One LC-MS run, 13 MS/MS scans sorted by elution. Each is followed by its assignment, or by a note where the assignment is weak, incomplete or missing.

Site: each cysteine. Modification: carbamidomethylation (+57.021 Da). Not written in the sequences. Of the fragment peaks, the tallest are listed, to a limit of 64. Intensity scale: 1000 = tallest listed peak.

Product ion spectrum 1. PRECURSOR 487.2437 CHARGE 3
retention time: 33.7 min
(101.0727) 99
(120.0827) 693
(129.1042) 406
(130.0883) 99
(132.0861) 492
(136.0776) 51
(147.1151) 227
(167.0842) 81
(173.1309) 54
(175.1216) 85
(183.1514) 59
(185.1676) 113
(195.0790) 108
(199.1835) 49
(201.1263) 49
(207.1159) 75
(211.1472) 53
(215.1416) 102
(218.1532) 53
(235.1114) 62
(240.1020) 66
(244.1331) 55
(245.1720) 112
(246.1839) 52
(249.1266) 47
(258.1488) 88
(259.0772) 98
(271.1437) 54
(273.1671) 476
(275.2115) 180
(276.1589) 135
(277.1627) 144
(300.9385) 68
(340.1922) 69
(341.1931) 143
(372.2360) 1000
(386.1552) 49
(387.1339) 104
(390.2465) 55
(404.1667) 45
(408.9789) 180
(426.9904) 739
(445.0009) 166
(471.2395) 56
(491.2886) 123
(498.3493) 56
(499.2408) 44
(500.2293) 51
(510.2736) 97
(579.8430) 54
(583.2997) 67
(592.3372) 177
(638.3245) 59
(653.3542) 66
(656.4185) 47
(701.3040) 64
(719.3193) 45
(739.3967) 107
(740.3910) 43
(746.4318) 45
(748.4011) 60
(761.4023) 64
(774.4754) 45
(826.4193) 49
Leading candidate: QM(ox)QLSDFTTDKK via the M+2 peak (0.99)
Ions assigned:
mz,ion
147.1151,y1+
275.2115,y2+
491.2886,y4+
592.3372,y5+
471.2395,y8++
404.1667,b3+
719.3193,b6+
129.1042,y1-H2O+
130.0883,y1-NH3+
583.2997,y10-NH3++
259.0772,b2-NH3+
386.1552,b3-H2O+
387.1339,b3-NH3+
499.2408,b4-H2O+
500.2293,b4-NH3+
701.3040,b6-H2O+
101.0727,a1+
120.0827,imm. F

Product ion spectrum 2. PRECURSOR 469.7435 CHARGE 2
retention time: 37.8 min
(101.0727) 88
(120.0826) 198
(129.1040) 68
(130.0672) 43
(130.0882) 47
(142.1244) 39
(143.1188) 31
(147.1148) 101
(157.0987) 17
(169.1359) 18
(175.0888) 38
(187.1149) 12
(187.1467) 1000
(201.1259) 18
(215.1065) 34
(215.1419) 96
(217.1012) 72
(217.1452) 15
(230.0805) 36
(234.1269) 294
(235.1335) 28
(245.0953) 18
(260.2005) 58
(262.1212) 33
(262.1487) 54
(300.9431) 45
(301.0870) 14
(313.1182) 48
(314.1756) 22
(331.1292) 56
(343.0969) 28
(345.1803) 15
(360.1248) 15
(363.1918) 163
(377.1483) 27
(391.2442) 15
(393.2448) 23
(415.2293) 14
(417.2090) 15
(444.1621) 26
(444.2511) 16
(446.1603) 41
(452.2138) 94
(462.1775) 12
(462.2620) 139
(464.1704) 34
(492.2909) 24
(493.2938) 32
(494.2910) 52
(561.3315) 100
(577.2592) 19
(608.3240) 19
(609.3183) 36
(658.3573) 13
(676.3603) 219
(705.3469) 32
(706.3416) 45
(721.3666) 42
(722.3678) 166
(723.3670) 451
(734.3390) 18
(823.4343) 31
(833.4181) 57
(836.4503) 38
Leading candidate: NFDVVTDK via the M+1 peak (0.99)
Ions assigned:
mz,ion
147.1148,y1+
363.1918,y3+
462.2620,y4+
561.3315,y5+
676.3603,y6+
823.4343,y7+
262.1212,b2+
377.1483,b3+
129.1040,y1-H2O+
130.0882,y1-NH3+
345.1803,y3-H2O+
444.2511,y4-H2O+
245.0953,b2-NH3+
360.1248,b3-NH3+
234.1269,a2+
314.1756,int. DVV
120.0826,imm. F

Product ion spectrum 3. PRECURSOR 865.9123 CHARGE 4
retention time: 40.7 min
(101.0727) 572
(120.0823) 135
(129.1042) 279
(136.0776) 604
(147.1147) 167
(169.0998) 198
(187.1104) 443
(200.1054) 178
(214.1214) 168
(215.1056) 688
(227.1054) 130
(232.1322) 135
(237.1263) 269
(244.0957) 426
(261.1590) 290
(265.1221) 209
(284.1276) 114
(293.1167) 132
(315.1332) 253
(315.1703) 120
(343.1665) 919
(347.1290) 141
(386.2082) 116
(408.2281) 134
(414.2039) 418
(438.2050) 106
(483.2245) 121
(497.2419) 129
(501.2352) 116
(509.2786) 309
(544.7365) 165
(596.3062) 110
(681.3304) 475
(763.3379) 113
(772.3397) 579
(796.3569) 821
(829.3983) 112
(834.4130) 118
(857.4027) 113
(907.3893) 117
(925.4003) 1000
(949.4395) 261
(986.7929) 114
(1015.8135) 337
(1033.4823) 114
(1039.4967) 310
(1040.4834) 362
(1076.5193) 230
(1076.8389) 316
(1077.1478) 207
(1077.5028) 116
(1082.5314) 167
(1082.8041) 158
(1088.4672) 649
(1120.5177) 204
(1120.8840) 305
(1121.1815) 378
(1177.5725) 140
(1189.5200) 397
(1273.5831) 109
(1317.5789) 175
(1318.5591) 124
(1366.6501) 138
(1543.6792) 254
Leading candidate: VDQASLNGESDEAKKETLPEGATYEDGDTFNK via the M+2 peak (0.80) or VDQASLN(deam)GESDEAKKETLPEGATYEDGDTFNK via the M+1 peak (0.15)
The 1 Da shift has two readings: isotope or deamidation.
Ions assigned under the best match:
mz,ion
147.1147,y1+
261.1590,y2+
408.2281,y3+
509.2786,y4+
681.3304,y6+
796.3569,y7+
925.4003,y8+
1088.4672,y9+
544.7365,y9++
1189.5200,y10+
1317.5789,y12+
1543.6792,y14+
772.3397,y14++
986.7929,y27+++
1015.8135,y28+++
1039.4967,y29+++
1120.5177,y31+++
215.1056,b2+
343.1665,b3+
414.2039,b4+
501.2352,b5+
129.1042,y1-H2O+
907.3893,y8-H2O+
763.3379,y14-H2O++
483.2245,b5-H2O+
596.3062,b6-H2O+
1177.5725,b23-NH3++
187.1104,a2+
315.1703,a3+
386.2082,a4+
200.1054,int. QA
227.1054,int. PE
237.1263,int. TY-CO
244.0957,int. DQ
265.1221,int. TY
284.1276,int. PEG
293.1167,int. YE
315.1332,int. DQA
101.0727,imm. Q
120.0823,imm. F
136.0776,imm. Y

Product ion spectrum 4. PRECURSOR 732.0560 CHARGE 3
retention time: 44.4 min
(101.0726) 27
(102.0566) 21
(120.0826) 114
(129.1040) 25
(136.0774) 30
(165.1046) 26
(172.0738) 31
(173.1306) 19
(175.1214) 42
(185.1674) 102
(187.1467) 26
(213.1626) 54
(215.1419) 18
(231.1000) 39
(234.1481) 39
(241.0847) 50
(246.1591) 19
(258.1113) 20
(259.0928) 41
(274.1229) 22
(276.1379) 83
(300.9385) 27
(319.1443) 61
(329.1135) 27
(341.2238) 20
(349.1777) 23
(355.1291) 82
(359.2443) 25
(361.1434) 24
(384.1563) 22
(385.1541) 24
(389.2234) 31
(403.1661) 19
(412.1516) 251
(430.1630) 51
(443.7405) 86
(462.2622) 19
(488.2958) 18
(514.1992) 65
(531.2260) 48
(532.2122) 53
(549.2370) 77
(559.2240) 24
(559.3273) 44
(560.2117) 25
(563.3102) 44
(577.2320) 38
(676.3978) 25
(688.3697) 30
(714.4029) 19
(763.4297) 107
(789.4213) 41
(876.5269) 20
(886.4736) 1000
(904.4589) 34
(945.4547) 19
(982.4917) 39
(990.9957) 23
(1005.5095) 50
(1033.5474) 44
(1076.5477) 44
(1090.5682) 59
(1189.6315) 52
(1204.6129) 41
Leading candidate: VLQESEKTDGETISLTIDSK via the M+1 peak (0.90)
Ions assigned:
mz,ion
234.1481,y2+
349.1777,y3+
462.2622,y4+
563.3102,y5+
676.3978,y6+
763.4297,y7+
990.9957,y18++
213.1626,b2+
341.2238,b3+
129.1040,y1-H2O+
982.4917,y18-NH3++
185.1674,a2+
101.0726,imm. Q
102.0566,imm. E

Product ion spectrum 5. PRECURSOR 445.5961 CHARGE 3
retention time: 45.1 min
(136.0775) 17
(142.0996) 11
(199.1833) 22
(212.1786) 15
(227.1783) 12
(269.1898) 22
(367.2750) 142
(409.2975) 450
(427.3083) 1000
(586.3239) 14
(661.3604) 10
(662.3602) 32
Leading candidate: not identified

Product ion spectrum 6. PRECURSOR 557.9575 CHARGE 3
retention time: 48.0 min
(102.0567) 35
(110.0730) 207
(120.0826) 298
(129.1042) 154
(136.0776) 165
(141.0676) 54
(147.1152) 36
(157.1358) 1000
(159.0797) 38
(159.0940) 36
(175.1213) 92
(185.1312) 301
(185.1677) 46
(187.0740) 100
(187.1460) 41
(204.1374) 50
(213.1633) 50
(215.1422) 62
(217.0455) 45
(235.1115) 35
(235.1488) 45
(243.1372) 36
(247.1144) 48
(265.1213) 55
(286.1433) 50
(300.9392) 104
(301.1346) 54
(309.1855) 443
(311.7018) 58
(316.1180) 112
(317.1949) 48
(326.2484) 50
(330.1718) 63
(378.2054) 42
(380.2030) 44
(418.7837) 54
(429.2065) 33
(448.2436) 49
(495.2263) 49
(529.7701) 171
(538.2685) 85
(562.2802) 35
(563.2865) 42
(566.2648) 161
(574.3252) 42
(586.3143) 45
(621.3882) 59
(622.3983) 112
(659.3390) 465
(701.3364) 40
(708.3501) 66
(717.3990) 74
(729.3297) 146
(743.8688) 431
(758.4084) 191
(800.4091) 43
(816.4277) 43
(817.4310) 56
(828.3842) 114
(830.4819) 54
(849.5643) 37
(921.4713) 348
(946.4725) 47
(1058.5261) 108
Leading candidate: AIADELHYVPNMAAR via the M+1 peak (0.99)
Ions assigned:
mz,ion
175.1213,y1+
317.1949,y3+
448.2436,y4+
562.2802,y5+
659.3390,y6+
330.1718,y6++
758.4084,y7+
921.4713,y8+
1058.5261,y9+
529.7701,y9++
586.3143,y10++
708.3501,y12++
743.8688,y13++
800.4091,y14++
185.1312,b2+
157.1358,a2+
159.0797,int. AD-CO
187.0740,int. AD
215.1422,int. EL-CO
243.1372,int. EL
301.1346,int. HY
316.1180,int. ADE
429.2065,int. IADE
495.2263,int. DELH
102.0567,imm. E
110.0730,imm. H
136.0776,imm. Y
563.2865,y5+ iso1

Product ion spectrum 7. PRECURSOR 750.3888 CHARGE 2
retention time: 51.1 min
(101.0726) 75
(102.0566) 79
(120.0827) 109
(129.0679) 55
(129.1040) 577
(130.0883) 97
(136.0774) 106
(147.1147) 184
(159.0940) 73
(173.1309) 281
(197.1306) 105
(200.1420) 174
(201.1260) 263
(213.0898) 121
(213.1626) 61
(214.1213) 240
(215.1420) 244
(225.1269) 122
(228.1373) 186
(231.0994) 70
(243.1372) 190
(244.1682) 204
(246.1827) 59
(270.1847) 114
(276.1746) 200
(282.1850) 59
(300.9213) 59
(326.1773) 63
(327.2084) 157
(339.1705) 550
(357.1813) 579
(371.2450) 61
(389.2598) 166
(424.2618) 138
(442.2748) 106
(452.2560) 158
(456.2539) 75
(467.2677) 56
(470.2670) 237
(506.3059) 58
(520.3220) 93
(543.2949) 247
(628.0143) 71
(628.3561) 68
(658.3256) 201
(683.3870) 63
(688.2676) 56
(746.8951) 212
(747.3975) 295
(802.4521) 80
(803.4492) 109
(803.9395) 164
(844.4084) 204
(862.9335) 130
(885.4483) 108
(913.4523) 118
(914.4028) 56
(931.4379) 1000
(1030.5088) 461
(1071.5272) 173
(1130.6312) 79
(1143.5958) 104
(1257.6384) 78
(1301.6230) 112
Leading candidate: ELNLVSWN(deam)GNQPK (0.99)
Ions assigned:
mz,ion
147.1147,y1+
244.1682,y2+
543.2949,y5+
658.3256,y6+
844.4084,y7+
931.4379,y8+
1030.5088,y9+
1143.5958,y10+
1257.6384,y11+
243.1372,b2+
357.1813,b3+
470.2670,b4+
129.1040,y1-H2O+
130.0883,y1-NH3+
225.1269,b2-H2O+
339.1705,b3-H2O+
452.2560,b4-H2O+
102.0566,a1+
215.1420,a2+
442.2748,a4+
200.1420,int. LN-CO
213.1626,int. LV
228.1373,int. LN
327.2084,int. NLV
101.0726,imm. Q
159.0940,imm. W

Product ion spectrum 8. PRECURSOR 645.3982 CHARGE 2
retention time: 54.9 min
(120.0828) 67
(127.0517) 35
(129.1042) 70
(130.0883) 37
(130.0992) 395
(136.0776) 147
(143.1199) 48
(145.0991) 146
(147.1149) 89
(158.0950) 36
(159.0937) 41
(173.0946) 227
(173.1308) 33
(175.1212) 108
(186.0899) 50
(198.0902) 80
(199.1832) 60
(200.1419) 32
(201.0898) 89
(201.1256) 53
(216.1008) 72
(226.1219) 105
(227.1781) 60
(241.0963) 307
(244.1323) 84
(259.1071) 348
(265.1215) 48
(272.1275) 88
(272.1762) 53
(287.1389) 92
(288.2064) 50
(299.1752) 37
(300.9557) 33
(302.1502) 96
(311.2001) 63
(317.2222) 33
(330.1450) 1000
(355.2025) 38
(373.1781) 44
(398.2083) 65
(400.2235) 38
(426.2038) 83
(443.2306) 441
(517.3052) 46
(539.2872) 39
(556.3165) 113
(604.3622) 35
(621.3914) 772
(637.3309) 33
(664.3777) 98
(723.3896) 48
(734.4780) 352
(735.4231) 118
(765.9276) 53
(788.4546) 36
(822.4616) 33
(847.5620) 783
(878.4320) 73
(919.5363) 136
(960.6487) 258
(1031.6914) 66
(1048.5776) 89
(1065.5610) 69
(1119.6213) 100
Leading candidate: (carb)-TNAILLPHVIR (0.90)
Ions assigned:
mz,ion
175.1212,y1+
288.2064,y2+
621.3914,y5+
311.2001,y5++
734.4780,y6+
847.5620,y7+
960.6487,y8+
1031.6914,y9+
259.1071,b2+
330.1450,b3+
443.2306,b4+
556.3165,b5+
158.0950,y1-NH3+
604.3622,y5-NH3+
241.0963,b2-H2O+
426.2038,b4-NH3+
539.2872,b5-NH3+
302.1502,a3+
186.0899,int. NA
199.1832,int. IL-CO
227.1781,int. IL
299.1752,int. NAI

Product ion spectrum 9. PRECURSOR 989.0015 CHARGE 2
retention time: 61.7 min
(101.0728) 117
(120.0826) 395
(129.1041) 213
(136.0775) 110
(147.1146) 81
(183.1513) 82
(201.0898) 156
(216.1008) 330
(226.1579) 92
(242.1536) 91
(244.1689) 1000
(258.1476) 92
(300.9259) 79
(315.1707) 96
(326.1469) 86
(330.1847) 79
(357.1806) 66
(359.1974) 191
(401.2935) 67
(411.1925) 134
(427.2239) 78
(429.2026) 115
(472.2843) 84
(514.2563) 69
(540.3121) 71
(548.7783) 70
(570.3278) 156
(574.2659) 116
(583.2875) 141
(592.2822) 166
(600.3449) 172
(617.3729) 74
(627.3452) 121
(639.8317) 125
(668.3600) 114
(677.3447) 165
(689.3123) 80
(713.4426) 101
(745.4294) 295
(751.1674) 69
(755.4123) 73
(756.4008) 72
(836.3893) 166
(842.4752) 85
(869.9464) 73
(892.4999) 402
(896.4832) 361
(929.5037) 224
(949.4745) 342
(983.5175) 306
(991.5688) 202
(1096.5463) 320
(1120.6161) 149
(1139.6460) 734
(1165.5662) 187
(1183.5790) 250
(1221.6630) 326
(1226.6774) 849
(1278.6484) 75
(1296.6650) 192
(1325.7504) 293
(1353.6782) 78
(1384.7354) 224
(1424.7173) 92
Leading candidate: EALDYYTEVFGATDIIR via the M+1 peak (0.99)
Ions assigned:
mz,ion
401.2935,y3+
617.3729,y5+
745.4294,y7+
892.4999,y8+
991.5688,y9+
1120.6161,y10+
1221.6630,y11+
1384.7354,y12+
201.0898,b2+
429.2026,b4+
600.3449,y5-NH3+
411.1925,b4-H2O+
120.0826,imm. F
136.0775,imm. Y

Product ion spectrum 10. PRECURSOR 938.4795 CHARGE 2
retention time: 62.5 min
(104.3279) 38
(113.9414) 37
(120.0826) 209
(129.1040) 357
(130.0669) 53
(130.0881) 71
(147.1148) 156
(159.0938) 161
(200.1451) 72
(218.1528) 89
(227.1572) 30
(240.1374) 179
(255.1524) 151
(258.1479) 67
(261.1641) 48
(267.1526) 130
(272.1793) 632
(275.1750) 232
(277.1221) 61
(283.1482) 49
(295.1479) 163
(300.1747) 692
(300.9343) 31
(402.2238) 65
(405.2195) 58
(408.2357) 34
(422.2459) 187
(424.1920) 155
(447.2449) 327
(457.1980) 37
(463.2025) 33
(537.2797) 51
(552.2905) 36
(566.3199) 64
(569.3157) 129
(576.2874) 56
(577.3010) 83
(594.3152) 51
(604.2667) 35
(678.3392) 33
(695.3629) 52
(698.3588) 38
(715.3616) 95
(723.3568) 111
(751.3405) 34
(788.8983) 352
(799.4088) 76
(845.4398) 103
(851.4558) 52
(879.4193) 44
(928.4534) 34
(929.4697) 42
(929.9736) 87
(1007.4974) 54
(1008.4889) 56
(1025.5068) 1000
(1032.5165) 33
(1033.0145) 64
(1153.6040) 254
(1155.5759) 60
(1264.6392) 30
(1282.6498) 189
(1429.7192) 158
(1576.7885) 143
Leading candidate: WLFFEKPETEFFGAK (0.99)
Ions assigned:
mz,ion
147.1148,y1+
218.1528,y2+
275.1750,y3+
422.2459,y4+
569.3157,y5+
698.3588,y6+
799.4088,y7+
928.4534,y8+
1025.5068,y9+
1153.6040,y10+
577.3010,y10++
1282.6498,y11+
1429.7192,y12+
715.3616,y12++
1576.7885,y13+
788.8983,y13++
845.4398,y14++
300.1747,b2+
447.2449,b3+
594.3152,b4+
723.3568,b5+
851.4558,b6+
129.1040,y1-H2O+
130.0881,y1-NH3+
258.1479,y3-NH3+
405.2195,y4-NH3+
552.2905,y5-NH3+
1007.4974,y9-H2O+
1008.4889,y9-NH3+
1264.6392,y11-H2O+
272.1793,a2+
566.3199,a4+
695.3629,a5+
929.4697,precursor-H2O++
929.9736,precursor-NH3++
261.1641,int. LF
267.1526,int. FF-CO
277.1221,int. FE
295.1479,int. FF
408.2357,int. LFF
424.1920,int. FFE
457.1980,int. PETE
537.2797,int. LFFE
604.2667,int. PETEF
751.3405,int. PETEFF
120.0826,imm. F
159.0938,imm. W

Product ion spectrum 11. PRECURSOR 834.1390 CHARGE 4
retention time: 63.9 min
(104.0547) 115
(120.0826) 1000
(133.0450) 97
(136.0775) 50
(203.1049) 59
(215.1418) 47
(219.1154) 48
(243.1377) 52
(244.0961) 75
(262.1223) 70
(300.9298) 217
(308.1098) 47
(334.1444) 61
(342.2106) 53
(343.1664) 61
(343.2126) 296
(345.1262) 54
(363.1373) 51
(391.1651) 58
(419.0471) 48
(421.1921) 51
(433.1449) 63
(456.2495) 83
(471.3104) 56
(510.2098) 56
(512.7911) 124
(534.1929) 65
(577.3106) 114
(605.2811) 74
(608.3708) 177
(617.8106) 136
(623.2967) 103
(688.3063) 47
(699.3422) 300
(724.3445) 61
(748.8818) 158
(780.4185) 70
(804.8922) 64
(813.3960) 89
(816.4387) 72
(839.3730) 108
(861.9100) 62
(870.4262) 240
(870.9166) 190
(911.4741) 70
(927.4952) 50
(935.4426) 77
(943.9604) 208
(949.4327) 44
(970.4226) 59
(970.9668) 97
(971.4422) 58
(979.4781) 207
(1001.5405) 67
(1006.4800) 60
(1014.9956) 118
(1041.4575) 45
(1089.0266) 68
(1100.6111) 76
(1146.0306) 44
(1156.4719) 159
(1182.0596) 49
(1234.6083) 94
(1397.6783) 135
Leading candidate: TTCFLTDMADFAAFNEVYGSYFGDHKPAR via the M+2 peak (0.99)
Ions assigned:
mz,ion
343.2126,y3+
471.3104,y4+
608.3708,y5+
780.4185,y7+
927.4952,y8+
1234.6083,y11+
617.8106,y11++
1397.6783,y12+
699.3422,y12++
748.8818,y13++
813.3960,y14++
870.4262,y15++
943.9604,y16++
979.4781,y17++
1014.9956,y18++
1146.0306,y20++
203.1049,b2+
363.1373,b3+
510.2098,b4+
623.2967,b5+
724.3445,b6+
839.3730,b7+
970.4226,b8+
1041.4575,b9+
1156.4719,b10+
804.8922,y14-NH3++
861.9100,y15-NH3++
935.4426,y16-NH3++
970.9668,y17-NH3++
1006.4800,y18-NH3++
345.1262,b3-H2O+
605.2811,b5-H2O+
215.1418,int. LT
219.1154,int. FA
244.0961,int. NE
262.1223,int. FN
308.1098,int. CF
334.1444,int. ADF
343.1664,int. NEV
391.1651,int. FNE
433.1449,int. DMAD
104.0547,imm. M
120.0826,imm. F
133.0450,imm. C(cam)
136.0775,imm. Y

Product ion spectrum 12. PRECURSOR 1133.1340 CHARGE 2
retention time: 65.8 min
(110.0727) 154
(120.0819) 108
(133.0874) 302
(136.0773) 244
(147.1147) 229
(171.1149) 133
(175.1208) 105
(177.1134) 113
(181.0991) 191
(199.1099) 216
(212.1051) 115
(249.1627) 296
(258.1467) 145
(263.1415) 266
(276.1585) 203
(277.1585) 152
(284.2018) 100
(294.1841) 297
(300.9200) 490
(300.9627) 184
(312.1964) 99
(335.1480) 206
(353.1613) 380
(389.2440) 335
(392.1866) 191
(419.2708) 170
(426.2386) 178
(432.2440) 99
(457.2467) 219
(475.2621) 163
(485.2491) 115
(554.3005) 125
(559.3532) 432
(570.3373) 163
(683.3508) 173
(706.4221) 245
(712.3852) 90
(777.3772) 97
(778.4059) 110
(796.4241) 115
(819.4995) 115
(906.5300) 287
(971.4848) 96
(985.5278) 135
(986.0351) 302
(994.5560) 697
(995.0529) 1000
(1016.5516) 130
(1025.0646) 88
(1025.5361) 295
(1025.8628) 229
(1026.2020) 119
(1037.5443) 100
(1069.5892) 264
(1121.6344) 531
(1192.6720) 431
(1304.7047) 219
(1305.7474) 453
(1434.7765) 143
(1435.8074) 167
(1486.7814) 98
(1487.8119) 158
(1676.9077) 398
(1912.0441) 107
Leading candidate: YLPTINQELASQSLFGLIEK via the M+1 peak (0.99)
Ions assigned:
mz,ion
147.1147,y1+
276.1585,y2+
389.2440,y3+
559.3532,y5+
706.4221,y6+
819.4995,y7+
1121.6344,y10+
1192.6720,y11+
1305.7474,y12+
1676.9077,y15+
994.5560,y18++
277.1585,b2+
475.2621,b4+
258.1467,y2-H2O+
986.0351,y18-NH3++
457.2467,b4-H2O+
570.3373,b5-H2O+
249.1627,a2+
171.1149,int. GL
181.0991,int. PT-H2O
199.1099,int. PT
284.2018,int. GLI
294.1841,int. LPT-H2O
312.1964,int. LPT
426.2386,int. PTIN
554.3005,int. PTINQ
120.0819,imm. F
136.0773,imm. Y
995.0529,y18++ iso1

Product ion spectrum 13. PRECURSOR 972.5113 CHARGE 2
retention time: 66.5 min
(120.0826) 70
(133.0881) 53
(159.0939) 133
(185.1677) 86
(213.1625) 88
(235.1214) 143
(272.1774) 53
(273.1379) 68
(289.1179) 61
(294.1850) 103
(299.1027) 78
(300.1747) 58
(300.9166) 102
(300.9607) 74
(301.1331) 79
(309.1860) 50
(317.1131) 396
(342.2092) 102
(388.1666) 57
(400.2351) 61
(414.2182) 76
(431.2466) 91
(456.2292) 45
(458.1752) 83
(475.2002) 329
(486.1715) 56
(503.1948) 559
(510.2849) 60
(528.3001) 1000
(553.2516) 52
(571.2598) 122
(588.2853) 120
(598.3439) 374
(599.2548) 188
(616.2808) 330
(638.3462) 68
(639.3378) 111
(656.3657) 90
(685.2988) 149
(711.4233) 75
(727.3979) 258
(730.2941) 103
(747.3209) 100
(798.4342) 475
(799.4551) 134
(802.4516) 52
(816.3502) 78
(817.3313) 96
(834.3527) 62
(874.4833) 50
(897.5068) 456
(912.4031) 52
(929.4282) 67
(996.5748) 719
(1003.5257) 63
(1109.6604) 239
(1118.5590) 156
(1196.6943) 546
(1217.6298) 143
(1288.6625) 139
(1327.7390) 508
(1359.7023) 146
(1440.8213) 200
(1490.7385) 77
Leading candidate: DSNWLMSIVVAAQPHFK via the M+1 peak (0.99)
Ions assigned:
mz,ion
294.1850,y2+
431.2466,y3+
528.3001,y4+
656.3657,y5+
727.3979,y6+
798.4342,y7+
897.5068,y8+
996.5748,y9+
1109.6604,y10+
1196.6943,y11+
1327.7390,y12+
1440.8213,y13+
317.1131,b3+
503.1948,b4+
616.2808,b5+
747.3209,b6+
834.3527,b7+
414.2182,y3-NH3+
510.2849,y4-H2O+
639.3378,y5-NH3+
299.1027,b3-H2O+
486.1715,b4-NH3+
599.2548,b5-NH3+
730.2941,b6-NH3+
816.3502,b7-H2O+
817.3313,b7-NH3+
929.4282,b8-H2O+
289.1179,a3+
475.2002,a4+
588.2853,a5+
185.1677,int. IV-CO
213.1625,int. IV
235.1214,int. PH
272.1774,int. WL-CO
273.1379,int. NW-CO
300.1747,int. WL
301.1331,int. NW
388.1666,int. SNW
120.0826,imm. F
159.0939,imm. W

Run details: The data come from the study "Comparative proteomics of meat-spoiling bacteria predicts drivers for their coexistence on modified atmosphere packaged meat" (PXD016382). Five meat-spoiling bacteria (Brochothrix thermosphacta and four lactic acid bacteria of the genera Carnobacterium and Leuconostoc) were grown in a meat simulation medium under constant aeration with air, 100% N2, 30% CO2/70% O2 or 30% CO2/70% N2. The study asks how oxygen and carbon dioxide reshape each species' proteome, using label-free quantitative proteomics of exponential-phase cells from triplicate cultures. Conditions of this sample: material: bacterial cells; medium: meat simulation medium; time: exponential growth phase. Protein cleavage by trypsin. Acquired on Q Exactive HF-X with HCD.